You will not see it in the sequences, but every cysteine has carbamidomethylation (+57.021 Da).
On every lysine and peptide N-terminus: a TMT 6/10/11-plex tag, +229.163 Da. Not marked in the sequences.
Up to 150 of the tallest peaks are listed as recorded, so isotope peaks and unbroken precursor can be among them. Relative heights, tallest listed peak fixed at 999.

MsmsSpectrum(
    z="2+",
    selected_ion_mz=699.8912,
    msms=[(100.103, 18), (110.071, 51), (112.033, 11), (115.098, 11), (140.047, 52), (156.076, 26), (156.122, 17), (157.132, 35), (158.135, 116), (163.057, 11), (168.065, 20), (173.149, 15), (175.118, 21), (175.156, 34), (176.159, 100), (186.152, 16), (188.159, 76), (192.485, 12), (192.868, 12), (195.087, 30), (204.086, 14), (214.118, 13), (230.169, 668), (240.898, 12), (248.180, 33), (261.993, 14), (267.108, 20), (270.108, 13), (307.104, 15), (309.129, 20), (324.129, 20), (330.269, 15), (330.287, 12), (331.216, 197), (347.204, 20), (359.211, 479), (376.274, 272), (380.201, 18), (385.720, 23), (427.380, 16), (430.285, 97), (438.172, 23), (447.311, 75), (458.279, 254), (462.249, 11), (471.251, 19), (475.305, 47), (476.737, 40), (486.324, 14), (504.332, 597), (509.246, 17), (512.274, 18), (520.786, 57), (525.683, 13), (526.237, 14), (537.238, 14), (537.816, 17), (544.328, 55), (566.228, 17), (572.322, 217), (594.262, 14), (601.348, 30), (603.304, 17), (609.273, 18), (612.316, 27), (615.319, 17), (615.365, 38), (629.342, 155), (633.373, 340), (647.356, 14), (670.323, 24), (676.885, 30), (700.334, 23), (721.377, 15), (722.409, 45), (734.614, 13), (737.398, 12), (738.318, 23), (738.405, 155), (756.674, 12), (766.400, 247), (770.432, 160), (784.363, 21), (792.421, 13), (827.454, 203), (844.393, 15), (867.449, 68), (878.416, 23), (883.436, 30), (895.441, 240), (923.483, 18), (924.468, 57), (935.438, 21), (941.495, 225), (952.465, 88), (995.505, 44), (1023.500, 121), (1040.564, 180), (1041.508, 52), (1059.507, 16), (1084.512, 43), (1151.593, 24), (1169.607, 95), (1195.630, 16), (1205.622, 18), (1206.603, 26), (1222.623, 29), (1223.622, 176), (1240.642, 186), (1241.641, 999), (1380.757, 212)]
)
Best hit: EVNGHEGAK (firm, 99%)
Mods: only the fixed ones; Chemical formula: C54[13C]8H101N15[15N]2O19; Error: +0.7 ppm; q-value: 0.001; Organism: Nematostella vectensis; Order taken from the database: none
Interpreted peaks: 376.274 = y1, 447.311 = y2, 504.332 = y3, 633.373 = y4, 770.432 = y5, 385.720 = y5 2+, 827.454 = y6, 941.495 = y7, 471.251 = y7 2+, 1040.564 = y8, 520.786 = y8 2+, 359.211 = b1, 458.279 = b2, 572.322 = b3, 629.342 = b4, 766.400 = b5, 895.441 = b6, 952.465 = b7, 476.737 = b7 2+, 1023.500 = b8, 486.324 = y3-H2O, 615.365 = y4-H2O, 923.483 = y7-H2O, 924.468 = y7-NH3, 462.249 = y7-H2O 2+, 512.274 = y8-NH3 2+, 612.316 = b4-NH3, 878.416 = b6-NH3, 935.438 = b7-NH3, 331.216 = a1, 430.285 = a2, 544.328 = a3, 601.348 = a4, 738.405 = a5, 867.449 = a6, 995.505 = a8, 195.087 = internal GH, 214.118 = internal VN, 267.108 = internal HE, 309.129 = internal NGH, 324.129 = internal GHE, 438.172 = internal NGHE, 110.071 = Imm-H, 230.169 = cleaved tag

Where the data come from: The sample comes from Nematostella vectensis. The sample: material: decellularized mesoglea (extracellular matrix). Digestion of the proteins employed trypsin. For these measurements the instrument was Q Exactive.